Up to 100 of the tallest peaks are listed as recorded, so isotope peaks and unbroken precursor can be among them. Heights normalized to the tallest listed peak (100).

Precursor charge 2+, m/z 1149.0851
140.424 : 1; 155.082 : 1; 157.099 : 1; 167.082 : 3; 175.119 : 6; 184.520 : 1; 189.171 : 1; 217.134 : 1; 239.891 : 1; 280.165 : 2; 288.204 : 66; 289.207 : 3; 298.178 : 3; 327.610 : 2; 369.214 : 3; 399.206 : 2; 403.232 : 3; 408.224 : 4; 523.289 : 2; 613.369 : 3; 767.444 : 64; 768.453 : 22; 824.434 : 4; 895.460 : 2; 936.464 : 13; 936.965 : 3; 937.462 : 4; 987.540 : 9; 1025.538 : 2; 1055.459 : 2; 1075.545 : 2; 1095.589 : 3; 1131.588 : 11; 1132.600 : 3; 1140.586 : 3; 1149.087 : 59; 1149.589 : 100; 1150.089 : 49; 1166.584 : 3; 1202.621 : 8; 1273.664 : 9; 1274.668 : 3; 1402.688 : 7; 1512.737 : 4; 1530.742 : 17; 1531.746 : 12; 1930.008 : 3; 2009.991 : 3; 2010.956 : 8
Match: PSLAGPPFGAEAAGSGYPGPLDLR
Probability: 99%
Mods: none
Molecular formula: C104H157N27O32
Calculated mass: 2296.1488 Da
Mass error: +3.0 ppm
Intensity explained: 95%
Backbone bonds with an ion: 15 of 23
From protein: Doublesex- and mab-3-related transcription factor B1 (DMRTB1, Q96MA1)
Position in protein: 155-178
Taxon: Homo sapiens
Measured neutral mass: 2296.156 Da
Order not fixed by the main ion series: P1-L3, P7-G9, G14-S15, G16-Y17, P18-G19, P20-L21
Interpreted peaks:
ion	m/z
int GP	155.082
a2	157.099
b2-H2O	167.082
y1	175.119
b3-H2O	280.165
y2	288.204
y2 M+1	289.207
b3	298.178
b4	369.214
int GPPF	399.206
y3	403.232
b5-H2O	408.224
b6	523.289
y5	613.369
y7	767.444
y7 M+1	768.453
b9	824.434
b10	895.460
y19++	936.464
y19++ M+1	936.965
y19++ M+2	937.462
y9	987.540
y11	1131.588
y11 M+1	1132.600
precursor-NH3++	1140.586
precursor++	1149.087
precursor++ M+1	1149.589
precursor++ M+2	1150.089
b13	1166.584
y12	1202.621
y13	1273.664
y13 M+1	1274.668
y14	1402.688
b17-H2O	1512.737
b17	1530.742
b17 M+1	1531.746
b22	2009.991

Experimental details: Sampled organism(s): Homo sapiens. Fragmentation used: HCD.